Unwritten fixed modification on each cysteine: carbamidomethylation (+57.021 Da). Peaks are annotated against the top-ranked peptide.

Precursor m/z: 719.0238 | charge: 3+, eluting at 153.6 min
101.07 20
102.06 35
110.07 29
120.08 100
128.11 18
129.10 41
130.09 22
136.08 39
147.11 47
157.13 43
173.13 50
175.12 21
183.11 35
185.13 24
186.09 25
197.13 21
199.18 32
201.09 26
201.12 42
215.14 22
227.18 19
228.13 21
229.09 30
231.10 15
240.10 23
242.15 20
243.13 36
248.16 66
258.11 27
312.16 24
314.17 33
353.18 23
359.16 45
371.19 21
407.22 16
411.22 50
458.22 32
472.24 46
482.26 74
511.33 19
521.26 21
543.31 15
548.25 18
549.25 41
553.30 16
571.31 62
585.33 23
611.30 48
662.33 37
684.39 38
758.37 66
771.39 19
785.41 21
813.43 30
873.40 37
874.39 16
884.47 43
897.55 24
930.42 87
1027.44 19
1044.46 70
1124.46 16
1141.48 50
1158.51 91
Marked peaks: 101.07 [Imm-Q] | 102.06 [Imm-E] | 120.08 [Imm-F] | 129.10 [y1-H2O] | 130.09 [y1-NH3] | 136.08 [Imm-Y] | 147.11 [y1] | 157.13 [AI-CO internal] | 173.13 [a2] | 183.11 [b2-H2O] | 185.13 [AI internal] | 199.18 [LI-CO internal] | 201.09 [EA internal] | 201.12 [b2] | 215.14 [IE-CO internal] | 227.18 [LI internal] | 228.13 [IN internal] | 229.09 [NN internal] | 231.10 [TE internal] | 240.10 [EQ-H2O internal] | 242.15 [QL internal] | 243.13 [IE internal] | 248.16 [y2] | 258.11 [EQ internal] | 312.16 [b3-H2O] | 314.17 [IEA internal] | 353.18 [EQL-H2O internal] | 359.16 [TEQ internal] | 371.19 [EQL internal] | 411.22 [y3] | 458.22 [b4] | 472.24 [TEQL internal] | 482.26 [y4] | 543.31 [a5] | 553.30 [b5-H2O] | 571.31 [b5] | 611.30 [y5] | 684.39 [b6] | 758.37 [y6] | 813.43 [b7] | 873.40 [y7] | 884.47 [b8] | 930.42 [y8] | 1027.44 [y9-NH3] | 1044.46 [y9] | 1141.48 [y10-NH3] | 1158.51 [y10]
Call: VTEQLIEAINNGDFEAYTK (very strong)
Formula: C95H147N23O34
Calculated mass: 2154.0481 Da
Error: +0.7 ppm
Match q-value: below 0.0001
Protein match: Calcium/calmodulin-dependent protein kinase type II subunit delta (CAMK2D, Q13557)
Position in protein: 353-371
Organism: Homo sapiens
Neutral mass: 2154.050 Da
Order taken from the database: V1-T2, E3-Q4

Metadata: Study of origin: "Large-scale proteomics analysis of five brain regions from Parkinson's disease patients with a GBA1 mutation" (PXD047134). The sample comes from Homo sapiens. Sample details: material: brain tissue; clinical group: idiopathic Parkinson's disease. Digestion enzyme: trypsin. Mass spectrometer Q Exactive HF, fragmentation HCD.